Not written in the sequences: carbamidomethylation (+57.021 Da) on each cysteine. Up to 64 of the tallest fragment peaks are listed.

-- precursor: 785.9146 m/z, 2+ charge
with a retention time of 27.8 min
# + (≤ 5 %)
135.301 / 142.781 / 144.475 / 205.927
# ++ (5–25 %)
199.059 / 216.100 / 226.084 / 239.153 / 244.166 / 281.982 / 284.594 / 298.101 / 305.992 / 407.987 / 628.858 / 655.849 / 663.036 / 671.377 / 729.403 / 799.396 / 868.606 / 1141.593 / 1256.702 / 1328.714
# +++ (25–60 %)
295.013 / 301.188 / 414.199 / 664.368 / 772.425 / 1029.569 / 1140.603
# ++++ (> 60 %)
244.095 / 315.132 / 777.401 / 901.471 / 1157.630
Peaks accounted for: 244.17 is y2 +PK | 301.19 is y3 +G | 671.38 is y6 +LQE | 772.43 is y7 +T | 901.47 is y8 +E | 1029.57 is y9 +K | 1157.63 is y10 +Q | 1256.70 is y11 +V | 628.86 is y11^2 | 664.37 is y12^2 +A | 244.10 is b2 +NE | 315.13 is b3 +A | 414.20 is b4 +V | 799.40 is b7 +QKE | 1141.59 is b10 +TLQ | 1140.60 is y10-NH3 | 655.85 is y12-NH3^2 | 226.08 is b2-H2O | 298.10 is b3-NH3 | 216.10 is a2 | 777.40 is precursor-NH3^2
Likeliest peptide: NEAVQKETLQEGPK
Probability: 99%
Lower-ranked matches: none
Modified residues: none
Precursor mass error: +9.4 ppm
Matched intensity: 85%
Stretches of unproven order: N1-E2, L9-Q10, P13-K14

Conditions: organism=Homo sapiens. Digestion was done with trypsin. MS2 fragmentation method: HCD.